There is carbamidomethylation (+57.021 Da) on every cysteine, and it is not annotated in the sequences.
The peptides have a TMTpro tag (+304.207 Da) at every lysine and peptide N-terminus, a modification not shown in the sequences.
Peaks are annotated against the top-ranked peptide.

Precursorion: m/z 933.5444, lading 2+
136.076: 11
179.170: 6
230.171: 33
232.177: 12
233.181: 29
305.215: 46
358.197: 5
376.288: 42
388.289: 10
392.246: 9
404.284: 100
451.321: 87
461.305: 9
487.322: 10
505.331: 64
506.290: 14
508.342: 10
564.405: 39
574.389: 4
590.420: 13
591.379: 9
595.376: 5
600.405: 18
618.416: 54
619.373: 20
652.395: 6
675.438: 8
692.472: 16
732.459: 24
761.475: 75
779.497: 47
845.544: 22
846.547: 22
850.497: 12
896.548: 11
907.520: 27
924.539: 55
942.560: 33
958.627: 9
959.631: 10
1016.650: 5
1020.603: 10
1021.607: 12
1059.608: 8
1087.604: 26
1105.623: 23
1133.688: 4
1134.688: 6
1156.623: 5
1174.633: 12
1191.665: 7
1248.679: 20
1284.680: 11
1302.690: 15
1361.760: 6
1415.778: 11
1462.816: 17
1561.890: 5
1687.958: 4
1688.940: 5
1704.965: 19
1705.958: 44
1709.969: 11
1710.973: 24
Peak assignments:
136.076: Imm-Y
305.215: tag ion
358.197: int TIE[Methyl]
376.288: a1+
404.284: b1+
451.321: y1+
487.322: b2-H2O+
505.331: b2+
564.405: y2+
590.420: a3+
600.405: b3-H2O+
618.416: b3+
675.438: y3-NH3+
761.475: b4+
779.497: y4+
896.548: a5+
924.539: b5+
942.560: y5+
1059.608: a6+
1087.604: b6+
1105.623: y6+
1156.623: b7-H2O+
1174.633: b7+
1248.679: y7+
1284.680: b8-H2O+
1302.690: b8+
1361.760: y8+
1415.778: b9+
1462.816: y9+
Putative peptide: VTIE[Methyl]YYSQLK [0.90]
PTMs: methylation on E4 | Explained intensity: 65% | Bond coverage: 9 of 9 | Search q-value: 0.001 | Protein's organism: Homo sapiens | Measured neutral mass: 1865.074 Da

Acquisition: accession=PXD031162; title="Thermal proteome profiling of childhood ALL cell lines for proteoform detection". Derived from Homo sapiens. Sample conditions: material: cells; health: childhood B cell precursor acute lymphoblastic leukemia; extract: soluble protein after heat treatment; fraction: 56. Digestion was done with trypsin. MS2 spectra: HCD, acquired on Q Exactive HF.